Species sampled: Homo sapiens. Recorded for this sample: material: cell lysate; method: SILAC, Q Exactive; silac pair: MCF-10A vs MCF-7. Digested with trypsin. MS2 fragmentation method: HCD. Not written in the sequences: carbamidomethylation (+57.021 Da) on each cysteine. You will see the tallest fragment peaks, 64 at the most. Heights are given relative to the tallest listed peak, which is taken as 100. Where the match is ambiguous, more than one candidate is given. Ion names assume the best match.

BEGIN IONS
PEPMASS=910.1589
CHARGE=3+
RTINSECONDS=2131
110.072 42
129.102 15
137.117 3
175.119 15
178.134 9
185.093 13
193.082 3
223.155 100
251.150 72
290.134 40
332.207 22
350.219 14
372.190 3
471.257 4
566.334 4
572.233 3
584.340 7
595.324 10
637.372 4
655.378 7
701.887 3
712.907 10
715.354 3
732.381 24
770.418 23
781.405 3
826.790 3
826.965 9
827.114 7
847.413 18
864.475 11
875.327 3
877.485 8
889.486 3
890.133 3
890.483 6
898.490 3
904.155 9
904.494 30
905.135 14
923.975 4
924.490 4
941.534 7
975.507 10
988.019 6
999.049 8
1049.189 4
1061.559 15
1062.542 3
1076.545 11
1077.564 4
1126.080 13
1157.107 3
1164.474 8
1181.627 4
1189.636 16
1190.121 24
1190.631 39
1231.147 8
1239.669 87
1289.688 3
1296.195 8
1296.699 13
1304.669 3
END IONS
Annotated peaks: 175.12 -> y1, 732.38 -> y6, 847.41 -> y7, 975.51 -> y8, 1076.55 -> y9, 1189.64 -> y10, 595.32 -> y10^2+, 1304.67 -> y11, 781.41 -> y14^2+, 923.98 -> y16^2+, 988.02 -> y17^2+, 1061.56 -> y18^2+, 1126.08 -> y19^2+, 1190.12 -> y20^2+, 1239.67 -> y21^2+, 1296.20 -> y22^2+, 864.48 -> y22^3+, 251.15 -> b2, 350.22 -> b3, 584.34 -> b9^2+, 712.91 -> b12^2+, 770.42 -> b13^2+, 826.97 -> b14^2+, 877.49 -> b15^2+, 941.53 -> b16^2+, 999.05 -> b17^2+, 1157.11 -> b20^2+, 715.35 -> y6-17, 1181.63 -> y20-17^2+, 1231.15 -> y21-17^2+, 332.21 -> b3-18, 223.16 -> a2, 904.16 -> precursor-18^3+, 904.49 -> precursor-17^3+, 110.07 -> immonium H, 1190.63 -> y20^2+ isotope, 1296.70 -> y22^2+ isotope
Proposed peptides:
  HIVKEFKRETGVDLTKDNMALQR, firm
Monoisotopic mass: 2727.4490 Da | Mass error: +2.1 ppm | Explained intensity: 80% | Bond coverage: 16 of 22